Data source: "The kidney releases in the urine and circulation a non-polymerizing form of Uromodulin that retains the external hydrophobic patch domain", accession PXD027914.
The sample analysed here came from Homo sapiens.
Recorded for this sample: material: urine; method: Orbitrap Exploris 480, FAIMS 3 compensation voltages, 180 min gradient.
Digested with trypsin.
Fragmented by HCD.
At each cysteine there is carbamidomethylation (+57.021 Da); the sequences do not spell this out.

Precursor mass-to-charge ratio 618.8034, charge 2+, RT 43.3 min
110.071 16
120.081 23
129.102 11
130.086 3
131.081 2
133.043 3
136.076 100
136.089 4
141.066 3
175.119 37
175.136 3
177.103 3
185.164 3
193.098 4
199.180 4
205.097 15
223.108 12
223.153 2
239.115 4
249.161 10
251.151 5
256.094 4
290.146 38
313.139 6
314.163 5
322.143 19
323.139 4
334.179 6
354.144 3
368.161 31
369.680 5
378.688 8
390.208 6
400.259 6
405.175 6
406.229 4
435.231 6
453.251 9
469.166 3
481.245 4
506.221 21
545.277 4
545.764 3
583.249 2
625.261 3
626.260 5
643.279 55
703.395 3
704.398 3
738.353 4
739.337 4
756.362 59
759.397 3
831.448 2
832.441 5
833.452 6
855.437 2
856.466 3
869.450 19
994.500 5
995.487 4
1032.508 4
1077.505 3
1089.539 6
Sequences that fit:
* FGYILHTDN(deam)R (prob. 99%)
Mods: deamidation on N9
Mass error: -1.0 ppm
Bond coverage: 9 of 9
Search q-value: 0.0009
Source protein: Mannan-binding lectin serine protease 1 (MASP1, P48740)
Organism: Homo sapiens
Observed mass: 1235.592 Da
Residues the ladder does not order: none
Labelled peaks:
136.076 immonium Y
756.362 y6
643.279 y5
290.146 y2
175.119 y1
368.161 b3
120.081 immonium F
506.221 y4
322.143 y5^2+
869.450 y7
110.071 immonium H
205.097 b2
453.251 a4
378.688 y6^2+
334.179 int GYI
405.175 y3
435.231 y7^2+
1089.539 y9
313.139 y5-H2O^2+
832.441 b7
626.260 y5-NH3
251.151 int LH
369.680 y6-H2O^2+
738.353 y6-H2O
481.245 b4
739.337 y6-NH3
1032.508 y8
239.115 int HT
545.277 y9^2+
625.261 y5-H2O
469.166 int HTDN(deam)
177.103 a2
354.144 int HTD
223.153 int LH-CO